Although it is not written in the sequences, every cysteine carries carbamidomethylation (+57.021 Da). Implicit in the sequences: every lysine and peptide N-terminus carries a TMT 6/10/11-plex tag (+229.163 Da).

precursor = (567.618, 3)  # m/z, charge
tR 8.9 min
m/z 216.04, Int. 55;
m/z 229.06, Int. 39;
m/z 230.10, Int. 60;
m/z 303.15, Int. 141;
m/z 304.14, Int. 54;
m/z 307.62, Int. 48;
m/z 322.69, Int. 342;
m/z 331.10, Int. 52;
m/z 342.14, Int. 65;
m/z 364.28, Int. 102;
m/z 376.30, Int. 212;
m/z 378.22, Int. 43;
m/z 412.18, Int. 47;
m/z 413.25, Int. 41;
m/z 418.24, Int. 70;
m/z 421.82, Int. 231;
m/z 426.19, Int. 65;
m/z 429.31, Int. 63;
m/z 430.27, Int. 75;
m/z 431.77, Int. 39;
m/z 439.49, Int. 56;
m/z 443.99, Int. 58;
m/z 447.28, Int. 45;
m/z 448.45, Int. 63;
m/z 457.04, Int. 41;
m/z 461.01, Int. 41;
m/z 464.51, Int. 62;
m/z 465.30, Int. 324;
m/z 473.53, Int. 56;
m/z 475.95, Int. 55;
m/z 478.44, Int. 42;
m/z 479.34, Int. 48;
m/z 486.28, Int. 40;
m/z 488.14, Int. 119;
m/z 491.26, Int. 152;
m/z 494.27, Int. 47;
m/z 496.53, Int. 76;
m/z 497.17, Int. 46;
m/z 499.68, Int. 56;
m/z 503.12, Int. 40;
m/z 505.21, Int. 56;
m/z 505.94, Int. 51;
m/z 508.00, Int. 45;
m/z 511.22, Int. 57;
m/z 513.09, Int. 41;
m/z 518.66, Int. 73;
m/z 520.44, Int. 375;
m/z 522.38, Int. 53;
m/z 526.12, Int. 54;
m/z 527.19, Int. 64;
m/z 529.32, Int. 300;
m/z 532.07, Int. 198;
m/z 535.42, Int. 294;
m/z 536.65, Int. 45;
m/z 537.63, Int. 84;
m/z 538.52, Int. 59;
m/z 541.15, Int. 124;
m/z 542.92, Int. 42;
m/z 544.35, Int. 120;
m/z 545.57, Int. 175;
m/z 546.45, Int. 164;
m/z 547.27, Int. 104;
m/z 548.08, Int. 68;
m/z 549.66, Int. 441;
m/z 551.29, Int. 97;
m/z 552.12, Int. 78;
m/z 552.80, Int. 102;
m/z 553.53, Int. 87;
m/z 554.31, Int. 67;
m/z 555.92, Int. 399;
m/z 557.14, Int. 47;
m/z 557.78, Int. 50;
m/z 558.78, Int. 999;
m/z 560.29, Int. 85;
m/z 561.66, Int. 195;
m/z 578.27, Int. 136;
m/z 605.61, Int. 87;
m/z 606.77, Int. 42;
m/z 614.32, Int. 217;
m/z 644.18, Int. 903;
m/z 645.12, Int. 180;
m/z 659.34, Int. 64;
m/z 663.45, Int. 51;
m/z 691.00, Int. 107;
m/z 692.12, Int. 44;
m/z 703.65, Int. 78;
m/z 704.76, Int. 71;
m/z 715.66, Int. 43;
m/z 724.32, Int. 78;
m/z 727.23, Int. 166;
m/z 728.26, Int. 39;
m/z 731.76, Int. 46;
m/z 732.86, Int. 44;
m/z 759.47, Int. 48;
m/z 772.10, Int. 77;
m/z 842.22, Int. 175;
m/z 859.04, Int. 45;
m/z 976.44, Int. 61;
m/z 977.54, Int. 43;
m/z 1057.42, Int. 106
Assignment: AQGQLDSQPEDQR, probability 99%
Formula: C66[13C]4H114N21[15N]O27 | Matched intensity: 38% | Bonds covered: 10 of 12 | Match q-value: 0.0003 | From protein: Pleckstrin homology-like domain family B member 3 (PHLDB3, Q6NSJ2) | Residues: 200-212 | Residues the ladder does not order: A1-Q2, Q12-R13
Matched peaks:
y5 644.18
b8-H2O++ 520.44
y5++ 322.69
b7++ 465.30
b8++ 529.32
b6++ 421.82
b4 614.32
precursor-H2O+++ 561.66
y5 isotope 645.12
b6 or y7-NH3 842.22
b5 727.23
y2 303.15
b9++ 578.27
y9++ 544.35
y8++ 488.14
b11-H2O++ 691.00
b8 1057.42
b5++ 364.28
y3 418.24
b2 429.31
b3 486.28
b5 isotope 728.26

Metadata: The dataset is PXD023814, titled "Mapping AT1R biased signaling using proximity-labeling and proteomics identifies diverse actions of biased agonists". The specimen is from Homo sapiens. Enzymatic digestion was performed using trypsin. Fragmentation was done with CID. The fragment scans are low resolution (about ±0.5 m/z).